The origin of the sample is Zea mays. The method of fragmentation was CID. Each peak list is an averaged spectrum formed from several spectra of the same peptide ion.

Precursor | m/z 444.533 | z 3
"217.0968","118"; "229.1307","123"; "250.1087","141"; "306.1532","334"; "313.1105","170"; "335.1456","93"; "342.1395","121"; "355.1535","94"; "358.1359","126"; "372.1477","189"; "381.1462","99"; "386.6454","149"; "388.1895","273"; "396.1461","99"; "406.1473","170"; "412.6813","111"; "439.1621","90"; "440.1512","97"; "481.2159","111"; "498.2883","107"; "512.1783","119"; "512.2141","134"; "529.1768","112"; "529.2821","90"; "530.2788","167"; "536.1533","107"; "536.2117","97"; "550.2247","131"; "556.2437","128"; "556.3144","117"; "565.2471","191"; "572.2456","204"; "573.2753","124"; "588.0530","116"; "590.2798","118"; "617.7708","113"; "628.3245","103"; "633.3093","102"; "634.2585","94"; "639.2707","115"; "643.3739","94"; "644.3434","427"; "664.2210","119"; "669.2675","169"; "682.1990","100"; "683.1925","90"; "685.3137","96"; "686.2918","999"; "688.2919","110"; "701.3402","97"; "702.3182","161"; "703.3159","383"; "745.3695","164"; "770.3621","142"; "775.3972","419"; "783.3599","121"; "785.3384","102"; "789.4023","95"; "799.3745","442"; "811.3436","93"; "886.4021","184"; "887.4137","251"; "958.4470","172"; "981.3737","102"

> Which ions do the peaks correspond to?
{"y2 +MR": 306.1532, "y4 +EH": 572.2456, "y5 +N": 686.2918, "y6 +I": 799.3745, "y7 +S": 886.4021, "y10++ +GDA": 565.2471, "y5-NH3": 669.2675, "y10-H2O++": 556.2437, "int NEH": 381.1462, "int NEHM": 512.1783}

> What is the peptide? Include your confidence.
AMGDASINEHMR
Probability: 0.99

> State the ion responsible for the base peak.
mz=686.2918; ion=y5; description=the last 5 residues (NEHMR), charge 1+

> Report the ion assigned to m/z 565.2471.
m/z 565.2471 = y10++; the last 10 residues (GDASINEHMR), charge 2+.